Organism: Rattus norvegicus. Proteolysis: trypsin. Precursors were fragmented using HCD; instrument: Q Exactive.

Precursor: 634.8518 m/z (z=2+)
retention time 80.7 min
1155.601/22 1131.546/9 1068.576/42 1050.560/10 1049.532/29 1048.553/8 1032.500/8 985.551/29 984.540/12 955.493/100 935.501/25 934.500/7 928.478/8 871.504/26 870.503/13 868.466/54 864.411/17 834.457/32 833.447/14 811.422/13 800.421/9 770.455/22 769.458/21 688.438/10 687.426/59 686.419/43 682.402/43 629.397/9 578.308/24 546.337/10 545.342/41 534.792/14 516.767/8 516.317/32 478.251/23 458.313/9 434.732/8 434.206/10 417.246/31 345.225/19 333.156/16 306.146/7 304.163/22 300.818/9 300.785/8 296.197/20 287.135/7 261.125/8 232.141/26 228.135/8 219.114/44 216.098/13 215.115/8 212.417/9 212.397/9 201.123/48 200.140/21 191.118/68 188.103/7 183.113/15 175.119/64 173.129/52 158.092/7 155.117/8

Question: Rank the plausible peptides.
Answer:
#1 ISLSGEHSIIGR - 0.99

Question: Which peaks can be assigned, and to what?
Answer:
158.092  y1-NH3
173.129  a2
175.119  y1
183.113  b2-H2O
201.123  b2
215.115  y2-NH3
232.141  y2
296.197  b3-H2O
345.225  y3
434.732  y8(2+)
458.313  y4
478.251  y9(2+)
534.792  y10(2+)
545.342  y5
578.308  y11(2+)
682.402  y6
868.466  y8
955.493  y9
1050.560  y10-H2O
1068.576  y10
1155.601  y11

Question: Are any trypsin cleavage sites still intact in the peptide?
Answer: Zero.

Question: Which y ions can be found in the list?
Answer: y1, y2, y3, y4, y5, y6, y8, y9, y10 and y11.

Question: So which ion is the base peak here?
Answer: The peak at m/z 955.493 is assigned to y9, which represents the last 9 residues (SGEHSIIGR), charge 1+.

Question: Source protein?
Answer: Superoxide dismutase [Cu-Zn] (Sod1, P07632), residues 105 to 116; the same sequence is also encoded elsewhere (other genes: 1).